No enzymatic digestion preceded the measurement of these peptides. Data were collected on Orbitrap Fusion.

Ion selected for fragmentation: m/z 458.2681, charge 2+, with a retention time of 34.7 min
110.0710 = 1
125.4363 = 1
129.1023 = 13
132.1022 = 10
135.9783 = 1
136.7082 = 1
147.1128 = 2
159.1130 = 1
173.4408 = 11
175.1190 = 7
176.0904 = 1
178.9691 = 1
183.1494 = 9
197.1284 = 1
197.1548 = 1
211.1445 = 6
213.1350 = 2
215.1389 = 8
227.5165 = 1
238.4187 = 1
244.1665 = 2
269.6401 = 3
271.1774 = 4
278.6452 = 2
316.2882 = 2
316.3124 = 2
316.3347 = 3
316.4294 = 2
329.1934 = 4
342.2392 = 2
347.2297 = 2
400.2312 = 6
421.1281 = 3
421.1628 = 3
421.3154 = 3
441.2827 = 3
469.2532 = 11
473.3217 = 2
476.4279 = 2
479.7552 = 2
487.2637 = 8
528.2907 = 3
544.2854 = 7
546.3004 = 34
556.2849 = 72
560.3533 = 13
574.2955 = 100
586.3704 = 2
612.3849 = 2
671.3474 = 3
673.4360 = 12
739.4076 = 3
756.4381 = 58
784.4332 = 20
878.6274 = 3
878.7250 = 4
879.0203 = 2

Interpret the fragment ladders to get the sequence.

A precursor at m/z 458.2681 with charge 2+ means a neutral mass of 914.522 Da.

b ladder as read from the N-terminus, with a proton (1.007) as the base:
b 329.1934: +328.1861 = a stretch of undetermined residues
b 400.2312: +71.0378 = A
b 487.2637: +87.0325 = S
b 574.2955: +87.0318 = S
b 671.3474: +97.0519 = P
b 784.4332: +113.0858 = L/I
Final b -> MH+ less water: 113.09 = L/I

That gives [gap 328.1861]ASSPLL; these steps do not settle the rest. L = Leu or Ile.

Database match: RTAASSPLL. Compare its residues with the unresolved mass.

328.1861: RTA, 328.186 by calculation
The whole peptide comes to 914.519 Da, against 914.522 measured.

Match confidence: 0.99
Ion assignments:
m/z 574.2955: b6+
m/z 556.2849: b6-H2O+
m/z 756.4381: a8+
m/z 546.3004: a6+
m/z 784.4332: b8+
m/z 469.2532: b5-H2O+
m/z 132.1022: y1+
m/z 183.1494: internal PL-CO
m/z 487.2637: b5+
m/z 211.1445: internal PL
m/z 400.2312: b4+
m/z 329.1934: b3+
m/z 671.3474: b7+
m/z 342.2392: y3+
m/z 278.6452: b6-H2O++